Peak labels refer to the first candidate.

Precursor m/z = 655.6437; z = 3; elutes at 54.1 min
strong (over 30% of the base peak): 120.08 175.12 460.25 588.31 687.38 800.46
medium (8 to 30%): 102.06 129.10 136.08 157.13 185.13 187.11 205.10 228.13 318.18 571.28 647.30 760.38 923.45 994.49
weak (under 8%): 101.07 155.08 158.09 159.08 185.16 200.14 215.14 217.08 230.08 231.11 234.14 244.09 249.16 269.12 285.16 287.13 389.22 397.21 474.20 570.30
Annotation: y1 (175.12), y4 (460.25), y5 (588.31), y6 (687.38), y7 (800.46), y1-NH3 (158.09), y2-NH3 (287.13), y5-H2O (570.30), y5-NH3 (571.28), b5-H2O (474.20), internal AS (159.08), internal NI-CO (200.14), internal SE (217.08), internal NI (228.13), internal DN (230.08), internal VQG (285.16), imm. Q (101.07), imm. E (102.06), imm. F (120.08)
Best candidate: GDFTASEDDNIIVQGVER, probability 0.90
Mods: none; Bonds covered: 5 of 17; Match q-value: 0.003; Neutral mass: 1963.909 Da

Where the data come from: Source species: Synechococcus elongatus PCC 7942 = FACHB-805. The peptides come from proteins digested with trypsin. The data come from Q Exactive.